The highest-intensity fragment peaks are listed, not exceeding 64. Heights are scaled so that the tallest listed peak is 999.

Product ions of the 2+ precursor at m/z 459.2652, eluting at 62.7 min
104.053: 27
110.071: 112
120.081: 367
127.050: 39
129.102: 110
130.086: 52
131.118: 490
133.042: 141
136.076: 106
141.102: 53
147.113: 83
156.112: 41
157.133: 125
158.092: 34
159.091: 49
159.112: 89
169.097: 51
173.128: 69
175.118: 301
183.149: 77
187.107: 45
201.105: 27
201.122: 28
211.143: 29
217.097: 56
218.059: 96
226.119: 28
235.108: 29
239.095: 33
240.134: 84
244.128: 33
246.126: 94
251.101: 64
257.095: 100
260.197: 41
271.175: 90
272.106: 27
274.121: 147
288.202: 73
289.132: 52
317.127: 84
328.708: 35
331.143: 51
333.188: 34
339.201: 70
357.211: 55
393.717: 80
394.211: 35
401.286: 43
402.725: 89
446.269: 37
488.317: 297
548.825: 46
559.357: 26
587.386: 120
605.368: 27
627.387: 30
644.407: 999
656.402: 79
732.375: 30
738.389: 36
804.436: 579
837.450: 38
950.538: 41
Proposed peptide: IC(cam)GVSIIR, probability 0.99
Modifications: carbamidomethylation on C2
Elemental formula: C39H72N12O11S
Calculated mass: 916.5164 Da
Matched intensity: 57%
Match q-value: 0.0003
Protein: uracil phosphoribosyltransferase (DASC09_041080, A0AAV5QPI5)
Observed mass: 916.516 Da
Order not shown by the fragments: none
Peak labels:
175.118: y1
288.202: y2
401.286: y3
488.317: y4
587.386: y5
644.407: y6
804.436: y7
402.725: y7 2+
274.121: b2
331.143: b3
158.092: y1-NH3
271.175: y2-NH3
393.717: y7-H2O 2+
394.211: y7-NH3 2+
246.126: a2
159.112: int. VS-CO
169.097: int. VS-H2O
173.128: int. SI-CO
187.107: int. VS
201.122: int. SI
218.059: int. C(cam)G
226.119: int. GVS-H2O
244.128: int. GVS
317.127: int. C(cam)GV
357.211: int. GVSI
133.042: imm(C(cam))

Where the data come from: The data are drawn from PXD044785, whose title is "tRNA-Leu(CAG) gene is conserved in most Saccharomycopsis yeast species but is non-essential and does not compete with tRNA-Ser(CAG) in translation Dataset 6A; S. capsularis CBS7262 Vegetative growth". Origin (species): Saccharomycopsis capsularis. The study asks whether the conserved tRNA-Leu(CAG) gene in Saccharomycopsis yeasts causes CUG codons to be translated as leucine, particularly during sporulation. This dataset profiles the proteome of vegetatively grown S. capsularis CBS7262. One sample was analysed as a fractionated digest and as a whole cell lysate, to check CUG codon translation by mass spectrometry. The sample: strain: CBS7262; material: cells; time: vegetative growth, 3 days; medium: YPD agar. The proteins underwent trypsin digestion. Precursors were fragmented using HCD; instrument: Q Exactive.